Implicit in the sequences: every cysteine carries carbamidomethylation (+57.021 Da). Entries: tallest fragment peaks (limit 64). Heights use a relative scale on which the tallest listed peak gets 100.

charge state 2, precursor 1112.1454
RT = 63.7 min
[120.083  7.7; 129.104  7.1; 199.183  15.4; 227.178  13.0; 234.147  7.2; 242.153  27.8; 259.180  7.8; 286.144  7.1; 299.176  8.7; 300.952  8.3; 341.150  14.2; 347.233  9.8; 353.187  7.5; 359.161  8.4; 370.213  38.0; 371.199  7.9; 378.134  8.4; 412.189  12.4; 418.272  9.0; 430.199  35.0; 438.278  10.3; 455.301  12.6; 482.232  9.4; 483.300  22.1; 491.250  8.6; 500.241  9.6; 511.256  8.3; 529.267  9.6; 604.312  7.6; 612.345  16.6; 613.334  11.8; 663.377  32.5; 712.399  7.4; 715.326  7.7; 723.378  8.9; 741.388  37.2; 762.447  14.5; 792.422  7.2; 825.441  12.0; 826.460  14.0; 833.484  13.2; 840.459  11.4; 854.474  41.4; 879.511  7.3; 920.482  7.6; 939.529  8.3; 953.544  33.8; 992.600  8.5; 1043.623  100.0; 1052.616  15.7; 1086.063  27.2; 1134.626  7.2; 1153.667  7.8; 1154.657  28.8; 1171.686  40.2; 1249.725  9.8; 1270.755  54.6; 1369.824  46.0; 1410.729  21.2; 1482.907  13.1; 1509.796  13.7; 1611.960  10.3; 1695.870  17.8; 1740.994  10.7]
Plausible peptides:
1) AGLQIEEIVVQPLAVGSTALSK - 0.99
Theoretical neutral mass: 2222.2522 Da
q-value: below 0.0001
Protein: Cell division protein FtsA (ftsA, A0AAW8RCV2)
Residues: 176-197
Taxon: Carnobacterium divergens
Precursor neutral mass: 2222.276 Da
Peak annotations:
mz,ion
1043.623,y11
1270.755,y13
1369.824,y14
854.474,b8
1171.686,y12
370.213,b4
741.388,b7
953.544,b9
663.377,y7
1154.657,y12-NH3
242.153,b3
483.300,b5
612.345,b6
1052.616,b10
762.447,y8
833.484,y9
1482.907,y15
455.301,a5
1740.994,y17
438.278,int VQPL
1611.960,y16
347.233,y3
500.241,int QIEE
418.272,y4
723.378,b7-H2O
299.176,int GLQ
371.199,int QIE
1153.667,y12-H2O
353.187,b4-NH3
234.147,y2
129.104,y1-H2O
Further peaks fit a co-eluting peptide: DATAAVDAVFETIQSTLSAGEK, charge 2, m/z 1112.57; its peaks: b4 359.161, b5 430.199, y5 491.250, b6 529.267, y8 792.422, y9 920.482, y13 1410.729, y14 1509.796, y16 1695.870

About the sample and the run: The sample: material: bacterial cells; medium: meat simulation medium; time: exponential growth phase. Digestion protease: trypsin. Precursors were fragmented using HCD; instrument: Q Exactive HF-X.